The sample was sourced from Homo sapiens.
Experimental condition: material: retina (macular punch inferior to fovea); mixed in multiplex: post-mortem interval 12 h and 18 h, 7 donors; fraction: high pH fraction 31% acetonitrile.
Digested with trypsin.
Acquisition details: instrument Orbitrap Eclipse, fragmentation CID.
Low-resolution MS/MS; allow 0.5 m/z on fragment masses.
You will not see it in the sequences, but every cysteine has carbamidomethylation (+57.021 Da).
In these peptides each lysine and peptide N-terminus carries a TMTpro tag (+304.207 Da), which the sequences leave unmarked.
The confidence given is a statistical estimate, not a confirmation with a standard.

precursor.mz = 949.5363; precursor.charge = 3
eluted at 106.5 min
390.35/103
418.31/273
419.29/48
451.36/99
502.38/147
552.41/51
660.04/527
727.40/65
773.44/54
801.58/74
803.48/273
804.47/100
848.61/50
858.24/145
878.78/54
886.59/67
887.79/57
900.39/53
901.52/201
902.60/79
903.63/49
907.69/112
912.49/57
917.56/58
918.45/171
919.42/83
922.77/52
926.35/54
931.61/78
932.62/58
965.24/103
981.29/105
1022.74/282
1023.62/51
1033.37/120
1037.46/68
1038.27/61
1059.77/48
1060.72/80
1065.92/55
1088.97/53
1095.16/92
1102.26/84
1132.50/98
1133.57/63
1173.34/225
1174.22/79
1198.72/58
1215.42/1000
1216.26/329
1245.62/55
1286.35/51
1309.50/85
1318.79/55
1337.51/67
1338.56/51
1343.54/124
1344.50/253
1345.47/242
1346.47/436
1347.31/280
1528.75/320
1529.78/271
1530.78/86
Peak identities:
y17^2+ 1215.42
b6^2+ 660.04
y12 1528.75
b12^2+ 1022.74
y6 803.48
b1 418.31
y12 M+1 1529.78
b14^2+ 1173.34
y7-NH3 901.52
y7 918.45
y4 502.38
b9^2+ 858.24
y8 1033.37
b10^2+ 907.69
y13^2+ 981.29
b11^2+ 965.24
a1 390.35
y6 M+1 804.47
y9 1132.50
y15^2+ 1102.26
y7 M+1 919.42
y7-NH3 M+1 902.60
b8^2+ 801.58
y14^2+ 1037.46
b5 886.59
y9 M+1 1133.57
b6 1318.79
y10 1245.62
b4 773.44
y7-H2O 900.39
b16^2+ 1286.35
b1 M+1 419.29
Rank 1: IPEELKPWLVDDWDLITR (almost certain)
Monoisotopic mass: 2845.5875 Da
Mass error: -0.2 ppm
Bonds covered: 12 of 17
Source protein: Mortality factor 4-like protein 1 (MORF4L1, Q9UBU8)
Residues: 199-216
Protein's organism: Homo sapiens
Precursor neutral mass: 2845.587 Da
Residues the ladder does not order: P2-E3, P7-W8, W13-D14, T17-R18